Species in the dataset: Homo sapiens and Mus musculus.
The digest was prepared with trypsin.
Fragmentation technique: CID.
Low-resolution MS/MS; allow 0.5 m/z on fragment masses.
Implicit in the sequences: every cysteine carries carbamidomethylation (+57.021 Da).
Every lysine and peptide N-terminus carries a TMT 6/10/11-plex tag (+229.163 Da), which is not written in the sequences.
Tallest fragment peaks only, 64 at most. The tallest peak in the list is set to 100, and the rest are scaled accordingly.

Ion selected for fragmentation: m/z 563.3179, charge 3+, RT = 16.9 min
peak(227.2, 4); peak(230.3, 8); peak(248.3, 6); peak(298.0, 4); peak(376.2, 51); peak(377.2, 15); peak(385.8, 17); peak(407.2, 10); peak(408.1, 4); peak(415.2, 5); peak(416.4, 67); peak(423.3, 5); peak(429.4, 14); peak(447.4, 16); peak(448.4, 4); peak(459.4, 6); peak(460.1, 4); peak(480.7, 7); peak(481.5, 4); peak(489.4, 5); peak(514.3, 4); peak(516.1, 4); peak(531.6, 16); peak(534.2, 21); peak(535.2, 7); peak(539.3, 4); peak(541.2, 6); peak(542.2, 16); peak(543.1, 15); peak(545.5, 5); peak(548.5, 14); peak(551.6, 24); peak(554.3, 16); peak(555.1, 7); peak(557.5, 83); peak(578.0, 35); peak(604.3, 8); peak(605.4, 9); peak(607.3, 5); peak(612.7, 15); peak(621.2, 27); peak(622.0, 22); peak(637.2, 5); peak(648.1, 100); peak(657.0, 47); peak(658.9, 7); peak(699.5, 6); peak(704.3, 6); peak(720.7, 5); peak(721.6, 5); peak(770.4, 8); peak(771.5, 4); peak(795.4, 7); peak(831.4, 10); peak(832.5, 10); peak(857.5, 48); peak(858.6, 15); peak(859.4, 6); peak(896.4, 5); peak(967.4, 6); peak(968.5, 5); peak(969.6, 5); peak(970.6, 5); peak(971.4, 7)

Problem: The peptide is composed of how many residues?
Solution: 13 residues.

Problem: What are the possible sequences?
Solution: NAVGQASPEASAK
How sure: 0.99

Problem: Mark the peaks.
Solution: 648.1 b12-H2O++ | 557.5 p-H2O+++ | 416.4 y6++ | 376.2 y1 | 857.5 b7 | 657.0 b12++ | 578.0 b10++ | 621.2 b11++ | 534.2 y3 | 385.8 b6++ | 542.2 b9++ | 554.3 b4-NH3 | 447.4 y2 | 377.2 y1 13C | 858.6 b7 13C | 429.4 b7++ | 831.4 y6 | 407.2 y6-H2O++ | 605.4 y4 | 770.4 b6 | 535.2 y3 13C | 555.1 b4-NH3 13C | 699.5 b5 | 415.2 b2 | 448.4 y2 13C | 771.5 b6 13C | 514.3 b3

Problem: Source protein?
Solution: Microtubule-associated tumor suppressor candidate 2 homolog (Mtus2, Q3UHD3, Mus musculus), residues 135 to 147.

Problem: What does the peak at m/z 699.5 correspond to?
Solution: m/z 699.5 = b5; the first 5 residues (NAVGQ), charge 1+.

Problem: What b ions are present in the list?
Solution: b2, b3, b5, b6, b7, b9, b10, b11 and b12.

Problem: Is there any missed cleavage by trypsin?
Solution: No.